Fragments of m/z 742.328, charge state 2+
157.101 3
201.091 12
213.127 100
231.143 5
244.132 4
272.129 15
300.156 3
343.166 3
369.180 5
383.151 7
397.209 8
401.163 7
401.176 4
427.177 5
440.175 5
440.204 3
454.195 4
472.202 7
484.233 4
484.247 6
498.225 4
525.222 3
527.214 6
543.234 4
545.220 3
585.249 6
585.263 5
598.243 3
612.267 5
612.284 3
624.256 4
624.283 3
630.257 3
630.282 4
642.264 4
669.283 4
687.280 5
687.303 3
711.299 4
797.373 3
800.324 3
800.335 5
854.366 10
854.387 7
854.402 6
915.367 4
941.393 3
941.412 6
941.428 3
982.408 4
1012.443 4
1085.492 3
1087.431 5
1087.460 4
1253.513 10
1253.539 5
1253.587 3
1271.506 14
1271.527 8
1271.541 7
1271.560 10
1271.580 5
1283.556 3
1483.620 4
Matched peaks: 201.091 [b2], 213.127 [y2], 244.132 [a3], 272.129 [b3], 300.156 [y3], 343.166 [internal AEAA], 369.180 [internal SPSP], 383.151 [b4-H2O], 397.209 [y4], 401.163 [b4], 454.195 [b5-H2O], 472.202 [b5], 484.247 [y5], 498.225 [internal PSESP], 525.222 [b6-H2O], 543.234 [b6], 585.249 [internal PSESPS], 612.267 [b7-H2O], 630.282 [b7], 669.283 [b8-H2O], 687.303 [b8], 797.373 [y8], 854.387 [y9], 941.428 [y10], 982.408 [b11-H2O], 1012.443 [y11], 1087.460 [b12], 1253.539 [b14-H2O], 1271.541 [b14], 1283.556 [y14]
Potential peptides:
#1 AEAEAASGPSESPSPP [99%]
Molecular formula: C61H94N16O27
Stretches of unproven order: A1-E2, P9-E11

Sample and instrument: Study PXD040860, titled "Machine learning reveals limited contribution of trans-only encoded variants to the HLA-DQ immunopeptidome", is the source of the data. The sample analysed here came from Homo sapiens. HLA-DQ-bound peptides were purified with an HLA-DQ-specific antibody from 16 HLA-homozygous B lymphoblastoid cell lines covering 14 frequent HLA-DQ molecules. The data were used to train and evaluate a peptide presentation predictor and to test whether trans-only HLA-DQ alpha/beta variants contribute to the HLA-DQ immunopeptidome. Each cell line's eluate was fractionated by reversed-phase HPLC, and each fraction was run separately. The sample: run type: fraction series; strain: IHW09090; material: HLA-homozygous B lymphoblastoid cells; medium: RPMI with 15% fetal bovine serum and sodium pyruvate; extract: HLA-DQ-bound peptides (SPVL3 antibody affinity eluate); fraction: RP-HPLC fraction 15. No protease was added before measurement. MS instrument: TripleTOF 5600.